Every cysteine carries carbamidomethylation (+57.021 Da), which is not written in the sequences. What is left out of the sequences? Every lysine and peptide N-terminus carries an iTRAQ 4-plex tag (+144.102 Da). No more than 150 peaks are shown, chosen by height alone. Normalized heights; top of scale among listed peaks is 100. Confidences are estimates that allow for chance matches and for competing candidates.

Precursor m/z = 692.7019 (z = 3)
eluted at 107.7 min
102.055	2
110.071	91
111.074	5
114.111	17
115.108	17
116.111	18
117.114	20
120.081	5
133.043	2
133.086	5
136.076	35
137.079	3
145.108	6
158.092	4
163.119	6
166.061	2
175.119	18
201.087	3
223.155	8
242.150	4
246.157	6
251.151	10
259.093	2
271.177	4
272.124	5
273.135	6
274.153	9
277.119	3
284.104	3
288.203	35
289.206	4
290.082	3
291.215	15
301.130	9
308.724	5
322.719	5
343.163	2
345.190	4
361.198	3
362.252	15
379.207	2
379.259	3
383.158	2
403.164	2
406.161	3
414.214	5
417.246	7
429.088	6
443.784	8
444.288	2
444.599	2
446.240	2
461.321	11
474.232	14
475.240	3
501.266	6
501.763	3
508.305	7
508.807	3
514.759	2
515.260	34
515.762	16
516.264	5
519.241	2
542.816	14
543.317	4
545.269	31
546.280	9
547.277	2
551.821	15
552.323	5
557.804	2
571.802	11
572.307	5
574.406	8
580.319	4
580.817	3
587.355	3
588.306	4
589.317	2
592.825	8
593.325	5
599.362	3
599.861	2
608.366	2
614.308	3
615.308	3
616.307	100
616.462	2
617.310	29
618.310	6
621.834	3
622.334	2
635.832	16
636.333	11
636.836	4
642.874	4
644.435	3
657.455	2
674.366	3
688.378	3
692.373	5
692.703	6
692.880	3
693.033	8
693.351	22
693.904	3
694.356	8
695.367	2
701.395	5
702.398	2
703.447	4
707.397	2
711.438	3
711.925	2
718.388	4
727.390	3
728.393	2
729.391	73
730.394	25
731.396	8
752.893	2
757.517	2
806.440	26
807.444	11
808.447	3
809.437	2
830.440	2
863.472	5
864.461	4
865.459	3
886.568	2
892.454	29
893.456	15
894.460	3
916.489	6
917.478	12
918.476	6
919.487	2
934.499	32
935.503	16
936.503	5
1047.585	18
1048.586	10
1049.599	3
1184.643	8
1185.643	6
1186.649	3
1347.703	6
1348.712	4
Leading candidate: EAEAAIYHLQLFEELR
Est. probability: 99%
Alternatives: none close
PTMs: only the fixed ones; Molecular formula: C92[13C]3H146N23[15N]O28; Share of listed intensity explained: 77%; Protein: Pyruvate kinase PKM (PKM, P14618); Precursor neutral mass: 2075.084 Da
Fragment assignments: imm E 102.055, imm H 110.071, imm H isotope 111.074, reporter 114.111, reporter 115.108, reporter 116.111, reporter 117.114, imm F 120.081, imm Y 136.076, imm Y isotope 137.079, whole tag 145.108, y1-NH3 158.092, y1 175.119, int AE 201.087, int HL-CO 223.155, int LQ 242.150, a1 246.157, int HL 251.151, int EE 259.093, y2-NH3 271.177, int AEA 272.124, int YH-CO 273.135, b1 274.153, int FE 277.119, y2 288.203, y2 isotope 289.206, int YH 301.130, int AEAA 343.163, b2 345.190, int HLQ 379.207, int FEE 406.161, int IYH 414.214, y3 417.246, a3 446.240, b3 474.232, b8++ 515.260, b8++ isotope 515.762, b8++ 2nd isotope 516.264, b4 545.269, b9++ 571.802, b9++ isotope 572.307, y9++ 592.825, y9++ isotope 593.325, b5 616.307, b5 isotope 617.310, b5 2nd isotope 618.310, b10++ 635.832, b10++ isotope 636.333, b10++ 2nd isotope 636.836, prec+++ 692.703, prec+++ isotope 693.033, a6 701.395, a6 isotope 702.398, b6 729.391, b6 isotope 730.394, b6 2nd isotope 731.396, y6 806.440, y6 isotope 807.444, y6 2nd isotope 808.447, a7 864.461, a7 isotope 865.459, b7 892.454, b7 isotope 893.456, b7 2nd isotope 894.460, y7-H2O 916.489, y7-NH3 917.478, y7-NH3 isotope 918.476, y7-NH3 2nd isotope 919.487, y7 934.499, y7 isotope 935.503, y7 2nd isotope 936.503, y8 1047.585, y8 isotope 1048.586, y8 2nd isotope 1049.599, y9 1184.643, y9 isotope 1185.643, y9 2nd isotope 1186.649, y10 1347.703, y10 isotope 1348.712

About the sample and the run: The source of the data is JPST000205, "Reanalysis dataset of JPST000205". Organism of origin: Homo sapiens. enzyme=trypsin. Source instrument: LTQ Orbitrap Velos.